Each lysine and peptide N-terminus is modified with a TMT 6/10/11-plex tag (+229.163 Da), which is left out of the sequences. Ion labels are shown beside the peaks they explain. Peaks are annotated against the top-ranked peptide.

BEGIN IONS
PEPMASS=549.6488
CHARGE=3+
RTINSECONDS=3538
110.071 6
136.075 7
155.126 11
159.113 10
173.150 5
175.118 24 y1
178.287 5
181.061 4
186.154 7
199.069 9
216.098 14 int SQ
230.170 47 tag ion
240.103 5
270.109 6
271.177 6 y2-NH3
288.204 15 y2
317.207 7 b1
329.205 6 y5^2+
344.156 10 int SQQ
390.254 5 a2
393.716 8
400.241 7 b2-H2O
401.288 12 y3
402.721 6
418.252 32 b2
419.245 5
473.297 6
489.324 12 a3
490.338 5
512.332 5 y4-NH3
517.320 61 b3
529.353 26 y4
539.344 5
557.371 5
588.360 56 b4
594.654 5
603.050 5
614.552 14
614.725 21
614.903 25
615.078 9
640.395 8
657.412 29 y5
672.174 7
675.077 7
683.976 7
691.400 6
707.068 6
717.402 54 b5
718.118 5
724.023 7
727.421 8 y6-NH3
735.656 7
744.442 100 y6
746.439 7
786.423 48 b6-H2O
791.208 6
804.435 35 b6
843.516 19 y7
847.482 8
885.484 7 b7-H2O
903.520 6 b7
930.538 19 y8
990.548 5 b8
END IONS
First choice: STVAESVSQQILR - 99%
PTMs: only the fixed ones
Elemental formula: C67[13C]4H124N19[15N]O24
Mass error: +2.7 ppm
Backbone bonds with an ion: 12 of 12
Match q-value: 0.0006
Protein match: Active regulator of SIRT1 (RPS19BP1, Q86WX3)
Position in protein: 84-96
Taxon: Homo sapiens
Precursor neutral mass: 1645.925 Da

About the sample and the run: Species listed for the study: Homo sapiens and Rattus norvegicus. Cleaved with Arg-C. Note that the data were acquired on Orbitrap Fusion Lumos with HCD fragmentation.